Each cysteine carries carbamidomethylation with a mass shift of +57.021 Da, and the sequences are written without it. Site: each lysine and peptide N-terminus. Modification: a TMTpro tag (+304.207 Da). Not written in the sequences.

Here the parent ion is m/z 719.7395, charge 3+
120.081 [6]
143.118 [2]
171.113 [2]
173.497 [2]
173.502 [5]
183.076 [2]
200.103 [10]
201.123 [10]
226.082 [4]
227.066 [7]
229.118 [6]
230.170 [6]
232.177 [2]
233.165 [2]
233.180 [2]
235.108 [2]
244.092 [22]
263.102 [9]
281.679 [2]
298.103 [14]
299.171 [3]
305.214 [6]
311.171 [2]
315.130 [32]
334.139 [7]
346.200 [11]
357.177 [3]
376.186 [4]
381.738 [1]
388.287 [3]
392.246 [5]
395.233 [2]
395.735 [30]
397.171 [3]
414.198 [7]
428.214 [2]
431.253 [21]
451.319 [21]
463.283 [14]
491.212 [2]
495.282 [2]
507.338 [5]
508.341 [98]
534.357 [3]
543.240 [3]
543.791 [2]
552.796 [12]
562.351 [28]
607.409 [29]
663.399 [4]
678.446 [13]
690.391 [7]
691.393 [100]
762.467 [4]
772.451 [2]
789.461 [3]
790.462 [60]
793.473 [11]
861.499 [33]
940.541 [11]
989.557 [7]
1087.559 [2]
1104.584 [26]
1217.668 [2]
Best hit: SAVEVAQDIFDAVGK
Assignment confidence: high, 99%
Formula: C84[13C]14H159N19[15N]4O30 | Share of listed intensity explained: 80% | Bond coverage: 14 of 14 | From protein: Dehydrogenase/reductase SDR family member 7B (Dhrs7b, Q5RJY4) | Neutral mass: 2156.197 Da
Matched peaks: 120.081 [immonium F], 143.118 [int. AV-28], 171.113 [int. AV], 200.103 [int. AQ], 201.123 [int. VE-28], 229.118 [int. VE], 235.108 [int. FD-28], 244.092 [int. QD], 263.102 [int. FD], 299.171 [int. VAQ], 305.214 [whole tag], 315.130 [int. AQD], 334.139 [int. FDA], 357.177 [int. QDI], 376.186 [int. DIF], 392.246 [b1], 414.198 [int. VAQD], 428.214 [int. EVAQ], 451.319 [y1], 463.283 [b2], 491.212 [int. DIFD], 508.341 [y2], 534.357 [a3], 562.351 [b3], 607.409 [y3], 663.399 [a4], 678.446 [y4], 691.393 [b4], 762.467 [a5], 772.451 [b5-18], 790.462 [b5], 793.473 [y5], 861.499 [b6], 940.541 [y6], 989.557 [b7], 1087.559 [b8-17], 1104.584 [b8], 1217.668 [b9]

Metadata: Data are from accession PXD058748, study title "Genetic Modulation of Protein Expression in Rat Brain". Sample from Rattus norvegicus. The sample: material: whole brain. Digestion protease: trypsin. Recorded with HCD fragmentation (instrument: Orbitrap Fusion).